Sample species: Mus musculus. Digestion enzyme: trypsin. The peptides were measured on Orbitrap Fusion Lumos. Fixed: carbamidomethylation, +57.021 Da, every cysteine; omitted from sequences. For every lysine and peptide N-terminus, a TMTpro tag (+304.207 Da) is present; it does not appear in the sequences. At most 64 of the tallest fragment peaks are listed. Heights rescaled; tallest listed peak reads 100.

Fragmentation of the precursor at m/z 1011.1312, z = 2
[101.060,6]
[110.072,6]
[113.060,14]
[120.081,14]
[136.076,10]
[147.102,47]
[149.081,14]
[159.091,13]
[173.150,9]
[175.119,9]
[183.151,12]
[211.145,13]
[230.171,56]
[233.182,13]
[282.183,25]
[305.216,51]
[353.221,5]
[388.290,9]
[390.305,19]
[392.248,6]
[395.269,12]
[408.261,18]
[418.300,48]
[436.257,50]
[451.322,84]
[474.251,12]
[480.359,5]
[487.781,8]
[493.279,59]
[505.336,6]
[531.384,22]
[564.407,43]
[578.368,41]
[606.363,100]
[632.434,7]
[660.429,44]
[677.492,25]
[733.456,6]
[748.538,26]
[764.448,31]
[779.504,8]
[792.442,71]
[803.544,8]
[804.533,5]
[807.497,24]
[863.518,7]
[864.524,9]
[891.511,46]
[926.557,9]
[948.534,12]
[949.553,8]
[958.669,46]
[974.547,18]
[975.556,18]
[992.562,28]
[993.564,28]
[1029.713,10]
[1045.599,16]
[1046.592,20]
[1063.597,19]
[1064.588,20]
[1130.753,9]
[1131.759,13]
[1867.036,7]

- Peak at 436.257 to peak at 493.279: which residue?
  The gap amounts to 57.022; the matching residue is glycine (G) at residue mass 57.021.

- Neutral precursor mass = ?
  (m/z − 1.00728) × 2 = 2020.248 Da.

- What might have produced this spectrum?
  MGLWVTAPIALLK, confident, 99%

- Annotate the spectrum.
  606.363: b3; 451.322: y1; 792.442: b4; 493.279: b2; 305.216: cleaved tag; 436.257: b1; 958.669: y6; 891.511: b5; 564.407: y2; 578.368: a3; 764.448: a4; 993.564: b6 M+1; 992.562: b6; 282.183: internal API; 677.492: y3; 1063.597: b7; 975.556: b6-H2O M+1; 974.547: b6-H2O; 408.261: a1; 211.145: internal PI; 159.091: immonium W; 395.269: internal PIAL; 183.151: internal PI-CO; 1029.713: y7; 1130.753: y8; 863.518: a5; 353.221: internal APIA

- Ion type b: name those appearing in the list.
  b1, b2, b3, b4, b5, b6 and b7.